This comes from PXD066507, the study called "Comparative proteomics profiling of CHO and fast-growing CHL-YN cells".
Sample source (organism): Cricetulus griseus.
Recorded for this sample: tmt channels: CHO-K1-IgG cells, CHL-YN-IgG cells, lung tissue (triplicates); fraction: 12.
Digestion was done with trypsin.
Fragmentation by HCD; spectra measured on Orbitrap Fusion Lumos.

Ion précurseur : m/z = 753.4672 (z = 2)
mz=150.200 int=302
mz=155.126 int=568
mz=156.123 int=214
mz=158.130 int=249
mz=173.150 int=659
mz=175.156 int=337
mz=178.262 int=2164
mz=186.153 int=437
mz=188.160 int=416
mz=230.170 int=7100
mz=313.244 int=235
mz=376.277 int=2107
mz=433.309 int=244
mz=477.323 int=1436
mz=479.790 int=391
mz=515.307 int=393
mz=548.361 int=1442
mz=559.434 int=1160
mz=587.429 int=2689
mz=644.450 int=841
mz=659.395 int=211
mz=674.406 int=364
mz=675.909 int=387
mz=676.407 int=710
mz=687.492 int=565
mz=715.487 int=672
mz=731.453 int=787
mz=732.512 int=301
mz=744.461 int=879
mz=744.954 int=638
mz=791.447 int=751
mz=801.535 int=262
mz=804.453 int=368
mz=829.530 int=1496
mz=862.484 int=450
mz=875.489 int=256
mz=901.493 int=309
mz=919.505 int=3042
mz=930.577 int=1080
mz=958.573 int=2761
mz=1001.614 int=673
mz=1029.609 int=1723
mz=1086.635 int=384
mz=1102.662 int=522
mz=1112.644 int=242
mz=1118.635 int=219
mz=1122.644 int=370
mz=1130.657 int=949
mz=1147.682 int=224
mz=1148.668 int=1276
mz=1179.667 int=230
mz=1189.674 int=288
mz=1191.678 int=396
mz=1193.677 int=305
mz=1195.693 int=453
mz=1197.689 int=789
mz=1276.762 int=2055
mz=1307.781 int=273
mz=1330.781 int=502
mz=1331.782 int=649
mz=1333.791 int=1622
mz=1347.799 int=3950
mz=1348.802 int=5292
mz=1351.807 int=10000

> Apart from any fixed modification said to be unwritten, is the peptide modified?
Yes; a TMT 6/10/11-plex tag on the N-terminus, a TMT 6/10/11-plex tag on K1 and a TMT 6/10/11-plex tag on K8.

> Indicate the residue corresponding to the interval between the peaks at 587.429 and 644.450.
The match is glycine (G): gap 57.021, residue mass 57.021.

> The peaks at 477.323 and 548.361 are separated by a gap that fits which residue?
The distance between the peaks is 71.038, which fits the residue mass of alanine (A), 71.037.

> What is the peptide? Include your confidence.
{"(+229.16)-K(+229.16)GANEATK(+229.16)": 0.99}

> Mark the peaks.
230.170 is tag ion, 376.277 is y1, 477.323 is y2, 479.790 is b5 2+, 515.307 is b6 2+, 548.361 is y3, 559.434 is a1, 587.429 is b1, 644.450 is b2, 659.395 is y4-H2O, 687.492 is a3, 715.487 is b3, 744.461 is precursor-H2O 2+, 744.954 is precursor-NH3 2+, 791.447 is y5, 801.535 is a4, 829.530 is b4, 862.484 is y6, 901.493 is y7-H2O, 919.505 is y7, 930.577 is a5, 958.573 is b5, 1001.614 is a6, 1029.609 is b6, 1102.662 is a7, 1112.644 is b7-H2O, 1130.657 is b7

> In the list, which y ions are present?
y1, y2, y3, y5, y6 and y7.

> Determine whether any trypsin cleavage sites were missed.
Total missed: 1 (after K1).

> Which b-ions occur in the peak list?
b1, b2, b3, b4, b5, b6 and b7.

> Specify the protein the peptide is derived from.
NHP2-like protein 1 (LOC100772188, A0A8C2MLV1), residues 38 to 45 (not unique: other genes encoding it, 5).